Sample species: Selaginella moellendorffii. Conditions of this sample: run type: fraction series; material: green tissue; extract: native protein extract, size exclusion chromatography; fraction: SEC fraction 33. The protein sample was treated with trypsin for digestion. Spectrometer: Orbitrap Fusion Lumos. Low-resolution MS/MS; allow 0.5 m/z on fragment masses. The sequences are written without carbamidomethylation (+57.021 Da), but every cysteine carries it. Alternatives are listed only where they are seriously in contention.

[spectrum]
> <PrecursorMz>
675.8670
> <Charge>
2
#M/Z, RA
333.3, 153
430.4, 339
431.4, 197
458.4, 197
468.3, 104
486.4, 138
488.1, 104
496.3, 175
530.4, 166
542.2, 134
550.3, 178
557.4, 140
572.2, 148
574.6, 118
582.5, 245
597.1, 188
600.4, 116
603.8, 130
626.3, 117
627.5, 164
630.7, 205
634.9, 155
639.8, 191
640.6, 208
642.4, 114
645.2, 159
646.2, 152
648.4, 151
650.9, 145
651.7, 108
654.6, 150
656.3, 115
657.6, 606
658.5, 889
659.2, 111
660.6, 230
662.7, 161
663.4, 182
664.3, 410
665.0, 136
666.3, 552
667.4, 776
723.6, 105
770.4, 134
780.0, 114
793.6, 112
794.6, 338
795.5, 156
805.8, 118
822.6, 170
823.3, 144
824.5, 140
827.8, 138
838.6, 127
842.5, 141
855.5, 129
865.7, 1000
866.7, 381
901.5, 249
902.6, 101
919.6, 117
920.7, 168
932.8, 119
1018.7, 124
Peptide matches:
#1 VADSIAANLYSVK (near certain, 99%)
Mods: none
Error: +0.3 ppm
Explained intensity: 24%
Bond coverage: 5 of 12
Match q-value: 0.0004
Stretches of unproven order: V1-I5, N8-L9, S11-K13
Annotated peaks: 333.3 y3 | 496.3 y4 | 723.6 y6 | 794.6 y7 | 865.7 y8 | 486.4 b5 | 557.4 b6 | 855.5 b9 | 1018.7 b10 | 468.3 b5-H2O | 838.6 b9-NH3 | 458.4 a5 | 795.5 y7 13C | 866.7 y8 13C